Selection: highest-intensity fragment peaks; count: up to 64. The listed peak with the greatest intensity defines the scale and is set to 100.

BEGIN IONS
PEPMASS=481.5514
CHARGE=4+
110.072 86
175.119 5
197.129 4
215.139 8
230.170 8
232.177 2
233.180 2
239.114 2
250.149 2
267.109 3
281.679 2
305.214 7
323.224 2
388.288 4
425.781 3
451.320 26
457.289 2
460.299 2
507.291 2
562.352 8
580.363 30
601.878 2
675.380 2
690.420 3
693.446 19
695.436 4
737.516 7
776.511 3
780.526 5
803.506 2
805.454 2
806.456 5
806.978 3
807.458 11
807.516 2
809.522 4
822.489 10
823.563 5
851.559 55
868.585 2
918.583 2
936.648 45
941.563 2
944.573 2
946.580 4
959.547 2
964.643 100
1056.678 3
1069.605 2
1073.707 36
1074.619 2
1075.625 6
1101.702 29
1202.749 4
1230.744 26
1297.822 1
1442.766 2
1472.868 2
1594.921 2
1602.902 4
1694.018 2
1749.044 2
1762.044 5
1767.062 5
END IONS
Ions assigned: [(964.643, "b3"), (110.072, "imm. H"), (851.559, "b2"), (936.648, "a3"), (1073.707, "a4"), (580.363, "y2"), (1101.702, "b4"), (1230.744, "b5"), (451.320, "y1"), (693.446, "y3"), (822.489, "y4"), (562.352, "y2-H2O"), (737.516, "b1"), (305.214, "intact tag"), (823.563, "a2"), (1202.749, "a5"), (267.109, "internal HE"), (959.547, "y5"), (1472.868, "b7"), (281.679, "y2-H2O++"), (239.114, "internal HE-CO")]
Ranked matches:
1. [TMTpro]-K[TMTpro]NLHEIEK[TMTpro] (99%)
Modified residues: a TMTpro tag on the N-terminus, a TMTpro tag on K1 and a TMTpro tag on K8; Formula: C68[13C]21H150N16[15N]6O23; Monoisotopic mass: 1922.1771 Da; Mass error: -0.3 ppm; Cleavage: one end was not made by the enzyme; Order taken from the database: none

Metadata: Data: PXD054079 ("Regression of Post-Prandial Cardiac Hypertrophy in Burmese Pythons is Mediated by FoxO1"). Taxon: Python bivittatus. Recorded for this sample: material: heart ventricle tissue; mixed: pooled feeding timepoints (TMT multiplex). The digest was prepared with trypsin. Data acquired on Q Exactive HF-X. Peaks come from MaxQuant's processed lists, in which most multiply charged fragments are given as 1+.